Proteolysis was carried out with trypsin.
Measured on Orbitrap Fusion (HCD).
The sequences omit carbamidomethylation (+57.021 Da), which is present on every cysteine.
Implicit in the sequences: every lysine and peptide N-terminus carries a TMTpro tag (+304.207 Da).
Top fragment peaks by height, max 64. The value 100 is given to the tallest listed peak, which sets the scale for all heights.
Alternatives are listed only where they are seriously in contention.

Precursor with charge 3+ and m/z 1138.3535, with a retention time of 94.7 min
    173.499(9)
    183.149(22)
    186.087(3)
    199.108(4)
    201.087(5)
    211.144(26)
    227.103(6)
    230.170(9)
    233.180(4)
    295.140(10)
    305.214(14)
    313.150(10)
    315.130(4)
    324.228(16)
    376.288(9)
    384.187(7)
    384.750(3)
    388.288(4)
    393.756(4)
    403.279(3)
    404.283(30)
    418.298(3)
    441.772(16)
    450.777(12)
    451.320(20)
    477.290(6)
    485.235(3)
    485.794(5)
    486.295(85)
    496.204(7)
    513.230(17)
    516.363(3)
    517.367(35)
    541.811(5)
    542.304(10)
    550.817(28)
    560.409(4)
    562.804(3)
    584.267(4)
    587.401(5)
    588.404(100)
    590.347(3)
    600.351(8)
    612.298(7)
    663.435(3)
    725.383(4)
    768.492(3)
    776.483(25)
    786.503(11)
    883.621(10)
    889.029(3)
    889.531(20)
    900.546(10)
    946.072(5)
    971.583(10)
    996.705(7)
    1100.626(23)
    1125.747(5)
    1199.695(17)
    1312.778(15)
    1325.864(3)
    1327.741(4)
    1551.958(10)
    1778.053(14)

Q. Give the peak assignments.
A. 451.32: y1 | 883.62: y2 | 996.71: y3 | 1125.75: y4 | 1325.86: y6 | 663.44: y6(2+) | 1551.96: y8 | 776.48: y8(2+) | 1778.05: y10 | 889.53: y10(2+) | 946.07: y11(2+) | 404.28: b1 | 517.37: b2 | 588.40: b3 | 786.50: b5 | 900.55: b6 | 971.58: b7 | 1100.63: b8 | 1199.70: b9 | 1312.78: b10 | 768.49: b5-H2O | 376.29: a1 | 560.41: a3 | 183.15: int(LP-CO) | 186.09: int(NA) | 199.11: int(PT) | 201.09: int(AE) | 211.14: int(LP) | 227.10: int(PE) | 295.14: int(PTN-H2O) | 313.15: int(PTN) | 315.13: int(NAE) | 324.23: int(LPI) | 384.19: int(APTN) | 513.23: int(PTNAE) | 612.30: int(PTNAEV) | 305.21: whole tag

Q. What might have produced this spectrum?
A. VIAPTNAEVLPILPEPESLELKK
Chance of being right: 99%

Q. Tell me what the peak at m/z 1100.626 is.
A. At m/z 1100.626 the ion is b8, which denotes the first 8 residues (VIAPTNAE), charge 1+.

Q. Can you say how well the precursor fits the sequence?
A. The error is -0.8 ppm, given a calculated m/z of 1138.3544.

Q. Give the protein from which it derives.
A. MAP kinase-activating death domain protein (Madd, O08873), residues 403 to 425.